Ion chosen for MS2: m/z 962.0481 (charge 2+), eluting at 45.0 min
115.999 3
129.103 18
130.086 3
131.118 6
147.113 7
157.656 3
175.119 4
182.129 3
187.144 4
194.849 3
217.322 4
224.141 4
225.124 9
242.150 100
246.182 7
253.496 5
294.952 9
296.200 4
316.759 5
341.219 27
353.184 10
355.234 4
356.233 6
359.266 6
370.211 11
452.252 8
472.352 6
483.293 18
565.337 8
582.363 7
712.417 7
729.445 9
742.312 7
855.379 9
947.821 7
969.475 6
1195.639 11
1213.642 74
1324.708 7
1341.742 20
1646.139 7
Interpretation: LQLQVKPSANDQELLVK (0.99)
PTMs: none | Backbone bonds with an ion: 10 of 16 | From protein: BPI fold-containing family B member 1 (BPIFB1, Q8TDL5) | Taxon: Homo sapiens | Neutral mass: 1922.082 Da | Residues whose order the peaks leave open: L1-Q2, P7-D11, Q12-E13
Peak annotations: b2 at 242.15, y11 at 1213.64, internal-LQV at 341.22, y12 at 1341.74, y1-H2O at 129.10, b4 at 483.29, y11-H2O at 1195.64, internal-QLQ at 370.21, b2-NH3 at 225.12, y6 at 729.45, b5-NH3 at 565.34, y2 at 246.18, y12-NH3 at 1324.71, b5 at 582.36, y1 at 147.11, y3 at 359.27, internal-QVK at 356.23, y4 at 472.35, b3 at 355.23, b2-H2O at 224.14, y1-NH3 at 130.09

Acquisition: Sample organism: Homo sapiens. Fragmentation mode: HCD.